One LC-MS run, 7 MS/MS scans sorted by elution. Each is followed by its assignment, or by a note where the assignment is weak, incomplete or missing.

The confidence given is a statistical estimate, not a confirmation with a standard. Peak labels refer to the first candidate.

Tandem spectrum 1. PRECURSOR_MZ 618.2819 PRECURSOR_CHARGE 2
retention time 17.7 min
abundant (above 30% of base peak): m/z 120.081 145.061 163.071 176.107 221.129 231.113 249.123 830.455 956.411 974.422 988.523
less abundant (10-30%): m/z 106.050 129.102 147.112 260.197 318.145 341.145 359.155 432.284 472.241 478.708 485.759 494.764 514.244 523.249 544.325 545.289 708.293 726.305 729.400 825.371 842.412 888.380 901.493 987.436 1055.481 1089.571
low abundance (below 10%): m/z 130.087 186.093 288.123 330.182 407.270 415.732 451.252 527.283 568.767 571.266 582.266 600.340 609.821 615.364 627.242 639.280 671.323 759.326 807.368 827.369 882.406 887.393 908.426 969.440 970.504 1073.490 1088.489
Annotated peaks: 106.050 [y1 +S]; 163.071 [y2 +G]; 759.326 [y8]; 888.380 [y9 +E]; 987.436 [y10 +V]; 1088.489 [y11 +T]; 249.123 [b2 +FT]; 671.323 [b6]; 887.393 [b8 +TD]; 974.422 [b9 +S]; 1073.490 [b10 +V]; 145.061 [y2-18]; 231.113 [b2-18]; 330.182 [b3-18]; 956.411 [b9-18]; 478.708 [b9-18^2]; 1055.481 [b10-18]; 221.129 [a2]; 359.155 [DSVG internal]; 120.081 [imm(F)]
Leading candidate: FTVEGHTDSVGS (99%)
Explained intensity: 48% | Residues whose order the peaks leave open: G5-H6, T7-D8

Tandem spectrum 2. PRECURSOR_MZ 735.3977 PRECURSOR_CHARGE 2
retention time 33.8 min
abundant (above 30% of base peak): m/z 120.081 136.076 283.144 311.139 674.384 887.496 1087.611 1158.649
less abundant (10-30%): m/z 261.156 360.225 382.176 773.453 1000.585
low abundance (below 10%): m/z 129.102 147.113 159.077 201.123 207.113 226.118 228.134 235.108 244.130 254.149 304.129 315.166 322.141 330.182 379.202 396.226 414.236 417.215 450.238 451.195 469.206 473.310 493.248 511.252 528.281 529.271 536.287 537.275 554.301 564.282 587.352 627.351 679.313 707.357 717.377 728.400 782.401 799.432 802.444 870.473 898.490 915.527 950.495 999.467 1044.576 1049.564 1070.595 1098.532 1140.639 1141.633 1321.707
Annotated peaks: 147.113 [y1 +K]; 261.156 [y2 +N]; 360.225 [y3 +V]; 473.310 [y4 +L]; 587.352 [y5 +N]; 674.384 [y6 +S]; 773.453 [y7 +V]; 887.496 [y8 +N]; 1000.585 [y9 +L]; 1087.611 [y10 +S]; 1158.649 [y11 +A]; 1321.707 [y12 +Y]; 311.139 [b2 +FY]; 382.176 [b3 +A]; 469.206 [b4 +S]; 129.102 [y1-18]; 244.130 [y2-17]; 870.473 [y8-17]; 1070.595 [y10-17]; 1140.639 [y11-18]; 451.195 [b4-18]; 564.282 [b5-18]; 679.313 [b6-17]; 283.144 [a2]; 159.077 [AS internal]; 201.123 [SL internal]; 207.113 [YA-28 internal]; 228.134 [LN internal]; 235.108 [YA internal]; 304.129 [YAS-18 internal]; 315.166 [SLN internal]; 322.141 [YAS internal]; 414.236 [SLNV internal]; 120.081 [imm(F)]; 136.076 [imm(Y)]; 1141.633 [y11-18 iso1]
Leading candidate: FYASLNVSNLVNK as its M+1 isotope (99%)
Explained intensity: 85% | Residues whose order the peaks leave open: none

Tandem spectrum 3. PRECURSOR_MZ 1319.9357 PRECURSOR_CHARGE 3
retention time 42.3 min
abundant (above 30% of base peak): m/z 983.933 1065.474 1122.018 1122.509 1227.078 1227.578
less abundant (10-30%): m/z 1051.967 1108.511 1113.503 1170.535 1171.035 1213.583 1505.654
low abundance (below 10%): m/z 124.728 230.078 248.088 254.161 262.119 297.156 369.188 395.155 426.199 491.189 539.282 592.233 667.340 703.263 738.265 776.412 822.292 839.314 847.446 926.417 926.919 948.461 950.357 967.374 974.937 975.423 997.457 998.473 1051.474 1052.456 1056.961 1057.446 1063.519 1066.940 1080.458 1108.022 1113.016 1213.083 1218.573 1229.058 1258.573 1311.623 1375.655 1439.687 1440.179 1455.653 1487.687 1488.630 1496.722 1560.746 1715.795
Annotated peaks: 248.088 [y2 +ND]; 395.155 [y3 +F]; 738.265 [y6 +NDN]; 839.314 [y7 +T]; 967.374 [y8 +Q]; 1080.458 [y9 +L]; 1505.654 [y13]; 1715.795 [y15 +PI]; 1122.509 [y19^2]; 254.161 [b2 +RP]; 369.188 [b3 +D]; 776.412 [b6 +FFL]; 847.446 [b7 +A]; 1063.519 [b9 +TD]; 1455.653 [b12 +NYD]; 926.417 [b16^2]; 983.933 [b17^2 +D]; 1065.474 [b18^2 +Y]; 1122.018 [b19^2 +L]; 1170.535 [b20^2 +P]; 1227.078 [b21^2 +I]; 1439.687 [b25^2]; 230.078 [y2-18]; 491.189 [y4-18]; 822.292 [y7-17]; 950.357 [y8-17]; 1488.630 [y13-17]; 974.937 [b17-18^2]; 975.423 [b17-17^2]; 1056.961 [b18-17^2]; 1113.016 [b19-18^2]; 1113.503 [b19-17^2]; 1218.573 [b21-17^2]; 1487.687 [b26-17^2]; 262.119 [NF internal]; 297.156 [PAQ internal]; 426.199 [PAQE internal]; 539.282 [PAQEL internal]; 667.340 [PAQELQ internal]; 926.919 [b16^2 iso1]; 1171.035 [b20^2 iso1]; 1227.578 [b21^2 iso1]; 1440.179 [b25^2 iso1]
Leading candidate: RPDFFLATDNYDSATHDYLPIPAQELQTNDNFND (99%)
Explained intensity: 80% | Residues whose order the peaks leave open: R1-P2, F4-L6, T8-D9, N10-D12, S13-T15, P22-E25, N29-N31, N33-D34

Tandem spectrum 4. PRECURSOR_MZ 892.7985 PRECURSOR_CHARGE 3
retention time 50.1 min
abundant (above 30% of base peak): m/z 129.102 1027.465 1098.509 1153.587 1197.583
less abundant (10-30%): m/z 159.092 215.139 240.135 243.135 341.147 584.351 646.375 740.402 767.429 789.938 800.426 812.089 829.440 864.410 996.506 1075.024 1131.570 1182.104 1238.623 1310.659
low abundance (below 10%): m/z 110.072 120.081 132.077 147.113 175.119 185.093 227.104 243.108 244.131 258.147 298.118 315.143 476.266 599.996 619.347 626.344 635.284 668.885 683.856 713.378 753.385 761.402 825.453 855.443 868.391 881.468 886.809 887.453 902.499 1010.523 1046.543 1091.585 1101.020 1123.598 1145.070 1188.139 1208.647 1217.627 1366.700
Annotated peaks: 175.119 [y1 +R]; 476.266 [y4 +MVA]; 646.375 [y6 +GL]; 761.402 [y7 +D]; 864.410 [y8 +C]; 1027.465 [y9 +Y]; 1098.509 [y10 +A]; 1197.583 [y11 +V]; 1310.659 [y12 +I]; 1153.587 [y21^2]; 1217.627 [y22^2 +K]; 812.089 [y22^3]; 243.135 [b2 +IE]; 767.429 [b7]; 1010.523 [b9 +EN]; 1123.598 [b10 +I]; 1238.623 [b11 +D]; 1366.700 [b12 +K]; 683.856 [b12^2]; 740.402 [b13^2 +I]; 789.938 [b14^2 +V]; 825.453 [b15^2 +A]; 996.506 [y18-17^2]; 1145.070 [y21-17^2]; 215.139 [a2]; 886.809 [prec-18^3]; 227.104 [PE internal]; 240.135 [EK-18 internal]; 244.131 [DK internal]; 258.147 [EK internal]
Leading candidate: IEKPEAVENIDKIVAYCDGLMVAR (90%)

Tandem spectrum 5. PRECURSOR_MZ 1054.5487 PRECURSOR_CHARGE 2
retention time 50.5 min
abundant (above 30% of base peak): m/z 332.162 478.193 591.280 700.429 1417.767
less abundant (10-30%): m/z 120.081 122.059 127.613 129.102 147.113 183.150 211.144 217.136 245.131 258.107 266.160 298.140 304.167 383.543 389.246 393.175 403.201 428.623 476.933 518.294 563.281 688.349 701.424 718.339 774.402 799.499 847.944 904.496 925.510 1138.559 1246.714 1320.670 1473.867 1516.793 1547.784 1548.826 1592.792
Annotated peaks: 147.113 [y1 +K]; 389.246 [y3 +IE]; 700.429 [y6 +PTL]; 799.499 [y7 +V]; 1417.767 [y13]; 925.510 [y17^2]; 258.107 [b3 +AAD]; 478.193 [b5 +YG]; 591.280 [b6 +I]; 129.102 [y1-18]; 120.081 [imm(F)]
Leading candidate: AADYGIVGDAFEVVPTLIEK as its M+1 isotope (90%)
Explained intensity: 39% | Residues whose order the peaks leave open: A1-D3, Y4-G5, G8-V13, P15-L17, I18-E19

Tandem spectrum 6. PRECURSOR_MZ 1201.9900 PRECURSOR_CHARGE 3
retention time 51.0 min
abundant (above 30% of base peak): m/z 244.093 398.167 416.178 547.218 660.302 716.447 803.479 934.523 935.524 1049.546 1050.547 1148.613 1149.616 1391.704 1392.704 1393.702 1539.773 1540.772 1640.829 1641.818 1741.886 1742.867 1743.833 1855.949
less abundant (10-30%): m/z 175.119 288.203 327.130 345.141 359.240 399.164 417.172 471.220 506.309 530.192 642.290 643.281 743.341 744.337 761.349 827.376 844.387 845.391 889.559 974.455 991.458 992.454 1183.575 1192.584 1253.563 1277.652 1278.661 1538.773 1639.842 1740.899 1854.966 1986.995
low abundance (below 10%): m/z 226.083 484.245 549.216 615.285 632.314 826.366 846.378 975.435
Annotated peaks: 175.119 [y1 +R]; 288.203 [y2 +I]
Leading candidate: KHPVLQEAFATHQNTLPLYNLRMGNLSAAVIR as its M+1 isotope (60%)

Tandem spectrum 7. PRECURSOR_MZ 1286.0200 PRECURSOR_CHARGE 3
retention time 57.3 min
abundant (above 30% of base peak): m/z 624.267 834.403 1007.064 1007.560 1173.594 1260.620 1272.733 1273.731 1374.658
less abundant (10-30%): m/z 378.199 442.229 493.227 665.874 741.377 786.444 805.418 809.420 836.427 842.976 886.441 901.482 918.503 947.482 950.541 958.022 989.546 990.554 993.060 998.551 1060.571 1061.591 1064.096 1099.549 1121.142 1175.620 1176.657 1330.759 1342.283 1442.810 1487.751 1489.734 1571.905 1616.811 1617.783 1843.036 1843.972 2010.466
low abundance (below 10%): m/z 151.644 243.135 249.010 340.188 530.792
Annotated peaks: 378.199 [y4]; 493.227 [y5 +D]; 624.267 [y6 +M]; 834.403 [y8 +PI]; 947.482 [y9 +L]; 1173.594 [y11 +PE]; 1260.620 [y12 +S]; 1374.658 [y13 +N]; 1487.751 [y14 +L]; 1616.811 [y15 +E]; 805.418 [b7]; 918.503 [b8 +L]; 989.546 [b9 +A]; 1060.571 [b10 +A]; 530.792 [b10^2]; 1272.733 [b12 +LV]; 1442.810 [b14 +GL]; 1571.905 [b15 +E]; 786.444 [b15^2]; 842.976 [b16^2 +I]; 958.022 [b18^2 +DN(+0.98)]; 1007.560 [b19^2 +V]; 1064.096 [b20^2 +L]; 901.482 [b8-17]; 998.551 [b19-18^2]; 1176.657 [b22-17^2]; 243.135 [LE internal]; 340.188 [PEL internal]; 990.554 [b9 iso1]; 1273.731 [b12 iso1]
Leading candidate: IQTPEHVLAALVGLEIDN(+0.98)VLIELNSPELPIMDGSSK (85%) or IQTPEHVLAALVGLEIDNVLIELNSPELPIMDGSSK as its M+1 isotope (5%)
Explained intensity: 72% | Residues whose order the peaks leave open: I1-V7, L11-V12, G13-L14, D17-N18, P26-E27, P29-I30, G33-K36

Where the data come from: Organisms in this study: Cellulophaga lytica and Pseudosulfitobacter pseudonitzschiae. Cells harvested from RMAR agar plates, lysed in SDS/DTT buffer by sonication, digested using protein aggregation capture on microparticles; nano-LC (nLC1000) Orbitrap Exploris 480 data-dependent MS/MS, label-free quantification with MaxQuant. The sample: material: cells from agar colonies; medium: RMAR agar (1.2% agar). The peptides result from digestion with trypsin. For these measurements the instrument was Orbitrap Exploris 480 and fragmentation was done by HCD.